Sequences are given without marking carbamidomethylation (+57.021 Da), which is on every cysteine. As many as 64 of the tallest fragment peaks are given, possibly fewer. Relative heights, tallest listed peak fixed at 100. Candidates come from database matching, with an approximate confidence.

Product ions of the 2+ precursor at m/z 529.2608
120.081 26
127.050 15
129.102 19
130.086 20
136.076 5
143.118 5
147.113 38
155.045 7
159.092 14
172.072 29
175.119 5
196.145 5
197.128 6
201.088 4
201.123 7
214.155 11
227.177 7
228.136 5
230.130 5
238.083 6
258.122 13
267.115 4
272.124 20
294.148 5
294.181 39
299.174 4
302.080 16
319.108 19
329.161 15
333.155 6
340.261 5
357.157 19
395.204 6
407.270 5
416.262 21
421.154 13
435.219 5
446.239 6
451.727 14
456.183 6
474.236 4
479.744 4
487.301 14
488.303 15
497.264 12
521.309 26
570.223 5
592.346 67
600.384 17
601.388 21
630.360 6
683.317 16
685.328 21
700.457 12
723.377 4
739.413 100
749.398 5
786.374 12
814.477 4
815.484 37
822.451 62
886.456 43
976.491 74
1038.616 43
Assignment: GNM(+15.99)FANLFK (0.99)
Modifications: oxidation on M3
Formula: C48H72N12O13S
Calculated mass: 1056.5063 Da
Explained intensity: 50%
Bonds covered: 7 of 8
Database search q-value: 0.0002
Neutral mass: 1056.507 Da
Assignments: 120.081 -> F immonium | 129.102 -> y1-H2O | 130.086 -> y1-NH3 | 147.113 -> y1 | 155.045 -> b2-NH3 | 172.072 -> b2 | 294.181 -> y2 | 299.174 -> ANL internal | 302.080 -> b3-NH3 | 319.108 -> b3 | 333.155 -> FAN internal | 407.270 -> y3 | 435.219 -> y7-NH3++ | 446.239 -> FANL internal | 497.264 -> prec-CH4SO++ | 521.309 -> y4 | 592.346 -> y5 | 739.413 -> y6 | 822.451 -> y7-CH4SO | 886.456 -> y7

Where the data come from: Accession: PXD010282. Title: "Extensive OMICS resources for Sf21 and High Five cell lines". The study covers Spodoptera frugiperda and Trichoplusia ni. Sample details: strain: High Five; material: cells; extract: tryptic peptides, high pH reversed-phase prefractionated; method: MaxQuant Andromeda peak list, HCD FTMS. Protease used: trypsin. These are deconvoluted peaks, so an ion of higher charge, the precursor included, can appear at its 1+ m/z.